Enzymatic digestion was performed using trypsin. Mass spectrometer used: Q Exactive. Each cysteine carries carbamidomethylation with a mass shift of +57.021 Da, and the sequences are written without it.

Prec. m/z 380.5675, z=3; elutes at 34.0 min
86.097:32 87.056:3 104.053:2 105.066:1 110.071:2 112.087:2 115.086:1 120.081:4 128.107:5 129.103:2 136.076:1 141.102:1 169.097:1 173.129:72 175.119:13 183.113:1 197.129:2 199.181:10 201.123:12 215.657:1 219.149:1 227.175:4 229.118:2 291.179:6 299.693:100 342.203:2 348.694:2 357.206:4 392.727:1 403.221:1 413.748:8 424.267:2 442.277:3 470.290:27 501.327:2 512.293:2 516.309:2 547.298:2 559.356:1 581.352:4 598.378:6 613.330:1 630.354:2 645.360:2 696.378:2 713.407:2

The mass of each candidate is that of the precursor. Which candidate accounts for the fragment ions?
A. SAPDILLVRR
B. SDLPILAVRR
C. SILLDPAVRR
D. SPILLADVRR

The answer is C, SILLDPAVRR. How many b and y ions does each candidate match? 1 for A, 2 for B, 9 for C and 1 for D.

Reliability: 0.99
Peak identities:
m/z 86.097: immonium L/I
m/z 112.087: immonium R-NH3
m/z 141.102: internal PA-CO
m/z 169.097: internal PA
m/z 173.129: a2
m/z 175.119: y1
m/z 183.113: b2-H2O
m/z 199.181: internal IL-CO
m/z 201.123: b2
m/z 227.175: internal IL
m/z 229.118: internal LD
m/z 291.179: y5-NH3++
m/z 299.693: y5++
m/z 342.203: internal LLD
m/z 348.694: y6-NH3++
m/z 357.206: y6++
m/z 413.748: y7++
m/z 424.267: internal PAVR
m/z 470.290: y8++
m/z 501.327: y4
m/z 581.352: y5-NH3
m/z 598.378: y5
m/z 696.378: y6-NH3
m/z 713.407: y6